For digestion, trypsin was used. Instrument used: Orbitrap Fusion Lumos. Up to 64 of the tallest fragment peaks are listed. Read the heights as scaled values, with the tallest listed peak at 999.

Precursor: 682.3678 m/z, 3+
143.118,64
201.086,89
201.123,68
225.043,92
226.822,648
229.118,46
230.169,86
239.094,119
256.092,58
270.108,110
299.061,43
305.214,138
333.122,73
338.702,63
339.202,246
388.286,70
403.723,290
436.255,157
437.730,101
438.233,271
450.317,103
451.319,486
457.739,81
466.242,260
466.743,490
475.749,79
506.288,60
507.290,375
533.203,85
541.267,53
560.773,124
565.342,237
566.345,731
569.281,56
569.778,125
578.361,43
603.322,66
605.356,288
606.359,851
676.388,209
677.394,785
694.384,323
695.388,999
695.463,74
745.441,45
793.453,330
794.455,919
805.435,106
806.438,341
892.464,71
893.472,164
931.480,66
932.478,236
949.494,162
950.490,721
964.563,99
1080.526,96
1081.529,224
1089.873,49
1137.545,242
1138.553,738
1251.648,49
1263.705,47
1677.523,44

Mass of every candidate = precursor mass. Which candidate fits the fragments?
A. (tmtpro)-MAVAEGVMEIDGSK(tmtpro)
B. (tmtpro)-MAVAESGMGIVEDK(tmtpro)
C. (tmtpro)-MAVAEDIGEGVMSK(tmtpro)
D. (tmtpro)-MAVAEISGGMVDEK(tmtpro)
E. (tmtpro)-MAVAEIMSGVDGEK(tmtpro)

(tmtpro)-MAVAESGMGIVEDK(tmtpro), option B.

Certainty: confident
Fragment annotation: 451.32 y1 +K(tmtpro) | 566.35 y2 +D | 695.39 y3 +E | 794.46 y4 +V | 964.56 y6 +GI | 436.26 b1 +(tmtpro)-M | 507.29 b2 +A | 606.36 b3 +V | 677.39 b4 +A | 806.44 b5 +E | 893.47 b6 +S | 950.49 b7 +G | 1081.53 b8 +M | 1138.55 b9 +G | 1251.65 b10 +I | 932.48 b7-H2O | 578.36 a3 | 201.09 int AE | 201.12 int VE-CO | 229.12 int VE | 333.12 int SGMG | 305.21 whole tag